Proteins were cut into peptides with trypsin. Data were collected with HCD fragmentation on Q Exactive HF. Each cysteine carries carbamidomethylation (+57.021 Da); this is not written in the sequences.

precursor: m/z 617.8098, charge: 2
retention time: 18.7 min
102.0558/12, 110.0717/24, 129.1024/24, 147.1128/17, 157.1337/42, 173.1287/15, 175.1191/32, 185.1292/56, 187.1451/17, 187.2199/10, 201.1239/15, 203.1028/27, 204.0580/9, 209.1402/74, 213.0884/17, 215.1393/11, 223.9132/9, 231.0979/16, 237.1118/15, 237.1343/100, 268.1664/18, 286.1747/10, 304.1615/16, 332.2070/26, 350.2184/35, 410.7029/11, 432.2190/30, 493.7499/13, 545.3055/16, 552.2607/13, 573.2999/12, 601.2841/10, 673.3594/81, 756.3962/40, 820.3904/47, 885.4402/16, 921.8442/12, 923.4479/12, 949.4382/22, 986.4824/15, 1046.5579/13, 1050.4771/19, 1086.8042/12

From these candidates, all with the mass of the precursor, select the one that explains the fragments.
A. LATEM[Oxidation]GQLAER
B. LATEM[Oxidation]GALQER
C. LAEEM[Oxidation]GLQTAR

Final answer: B, LATEM[Oxidation]GALQER.

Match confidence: almost certain
Fragment ions: 102.0558 immonium E, 157.1337 a2, 175.1191 y1, 185.1292 b2, 268.1664 b3-18, 286.1747 b3, 304.1615 y2, 410.7029 y7^2, 432.2190 y3, 545.3055 y4, 552.2607 y10-18^2, 673.3594 y6, 756.3962 y7-64, 820.3904 y7, 885.4402 y8-64, 949.4382 y8, 986.4824 y9-64, 1050.4771 y9